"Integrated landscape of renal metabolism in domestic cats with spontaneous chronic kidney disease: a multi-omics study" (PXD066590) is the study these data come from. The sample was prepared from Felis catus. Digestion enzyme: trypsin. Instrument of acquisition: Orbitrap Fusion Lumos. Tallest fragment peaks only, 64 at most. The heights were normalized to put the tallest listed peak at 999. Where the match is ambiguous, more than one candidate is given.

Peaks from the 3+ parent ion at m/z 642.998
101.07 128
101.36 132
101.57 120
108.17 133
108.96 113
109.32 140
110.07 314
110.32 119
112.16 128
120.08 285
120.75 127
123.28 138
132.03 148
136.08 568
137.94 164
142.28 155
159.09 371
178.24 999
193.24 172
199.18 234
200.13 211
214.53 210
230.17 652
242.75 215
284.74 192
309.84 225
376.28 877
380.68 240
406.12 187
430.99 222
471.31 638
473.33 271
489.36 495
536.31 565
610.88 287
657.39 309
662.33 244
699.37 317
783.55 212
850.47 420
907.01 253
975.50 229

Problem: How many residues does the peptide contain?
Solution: It contains 11 residues.

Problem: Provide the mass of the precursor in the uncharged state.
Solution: It comes to 1925.972 Da, via (m/z − 1.00728) × 3.

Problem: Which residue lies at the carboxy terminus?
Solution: Lysine, symbol K.

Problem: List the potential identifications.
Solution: (tmt)-LQWQEAENYC(cam)K(tmt)
P(correct): 98%

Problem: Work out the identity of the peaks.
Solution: 376.28 = y1, 230.17 = intact tag, 471.31 = b2, 136.08 = Y immonium, 536.31 = y2, 159.09 = W immonium, 699.37 = y3, 657.39 = b3, 101.07 = Q immonium

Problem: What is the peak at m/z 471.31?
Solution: The ion b2 accounts for m/z 471.31: the first 2 residues (LQ), charge 1+.

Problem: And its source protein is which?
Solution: Mannose receptor C-type 1 (MRC1, A0ABI7XE34), residues 1113 to 1123.

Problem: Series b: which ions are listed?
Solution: b2 and b3.